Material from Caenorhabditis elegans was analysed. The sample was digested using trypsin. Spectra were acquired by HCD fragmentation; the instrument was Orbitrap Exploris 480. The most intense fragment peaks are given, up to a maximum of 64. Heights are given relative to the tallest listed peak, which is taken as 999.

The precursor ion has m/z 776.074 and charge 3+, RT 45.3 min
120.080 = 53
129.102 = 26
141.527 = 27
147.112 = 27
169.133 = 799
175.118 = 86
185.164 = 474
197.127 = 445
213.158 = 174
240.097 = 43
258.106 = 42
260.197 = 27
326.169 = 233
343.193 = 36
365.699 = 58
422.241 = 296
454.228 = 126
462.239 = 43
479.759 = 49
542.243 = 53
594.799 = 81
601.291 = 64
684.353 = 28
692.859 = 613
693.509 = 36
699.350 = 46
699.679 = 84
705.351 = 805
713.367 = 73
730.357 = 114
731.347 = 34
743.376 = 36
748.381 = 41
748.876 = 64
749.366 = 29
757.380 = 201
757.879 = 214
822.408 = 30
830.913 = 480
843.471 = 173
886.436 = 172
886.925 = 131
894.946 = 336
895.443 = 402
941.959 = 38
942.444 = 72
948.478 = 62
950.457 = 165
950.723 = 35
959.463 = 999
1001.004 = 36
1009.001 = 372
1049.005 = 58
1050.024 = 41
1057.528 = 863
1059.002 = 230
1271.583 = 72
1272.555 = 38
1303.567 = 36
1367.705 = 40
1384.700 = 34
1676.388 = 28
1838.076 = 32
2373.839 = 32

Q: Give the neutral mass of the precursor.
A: 2325.200 Da, calculated as (m/z − 1.00728) × 3.

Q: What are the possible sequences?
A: VIPVEQFEPVTEDIPTSNRR (prob. 0.99)

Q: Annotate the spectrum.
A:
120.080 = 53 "immonium F"
129.102 = 26 "?"
141.527 = 27 "?"
147.112 = 27 "?"
169.133 = 799 "int PV-CO"
175.118 = 86 "y(1)"
185.164 = 474 "a(2)"
197.127 = 445 "int PV"
213.158 = 174 "b(2)"
240.097 = 43 "int EQ-H2O"
258.106 = 42 "int EQ"
260.197 = 27 "?"
326.169 = 233 "int PVE"
343.193 = 36 "?"
365.699 = 58 "y(6)²⁺"
422.241 = 296 "y(7)²⁺"
454.228 = 126 "int PVEQ"
462.239 = 43 "?"
479.759 = 49 "y(8)²⁺"
542.243 = 53 "int PVTED"
594.799 = 81 "y(10)²⁺"
601.291 = 64 "int PVEQF"
684.353 = 28 "y(12)-NH3²⁺"
692.859 = 613 "y(12)²⁺"
693.509 = 36 "?"
699.350 = 46 "?"
699.679 = 84 "?"
705.351 = 805 "y(18)³⁺"
713.367 = 73 "y(6)-NH3"
730.357 = 114 "?"
731.347 = 34 "?"
743.376 = 36 "?"
748.381 = 41 "y(13)-H2O²⁺"
748.876 = 64 "y(13)-H2O²⁺ iso1"
749.366 = 29 "?"
757.380 = 201 "y(13)²⁺"
757.879 = 214 "y(13)²⁺ iso1"
822.408 = 30 "y(14)-NH3²⁺"
830.913 = 480 "y(14)²⁺"
843.471 = 173 "y(7)"
886.436 = 172 "y(15)-NH3²⁺"
886.925 = 131 "?"
894.946 = 336 "y(15)²⁺"
895.443 = 402 "y(15)²⁺ iso1"
941.959 = 38 "?"
942.444 = 72 "?"
948.478 = 62 "?"
950.457 = 165 "y(16)-H2O²⁺"
950.723 = 35 "?"
959.463 = 999 "y(16)²⁺"
1001.004 = 36 "?"
1009.001 = 372 "y(17)²⁺"
1049.005 = 58 "y(18)-NH3²⁺"
1050.024 = 41 "?"
1057.528 = 863 "y(18)²⁺"
1059.002 = 230 "?"
1271.583 = 72 "?"
1272.555 = 38 "?"
1303.567 = 36 "?"
1367.705 = 40 "?"
1384.700 = 34 "y(12)"
1676.388 = 28 "?"
1838.076 = 32 "?"
2373.839 = 32 "?"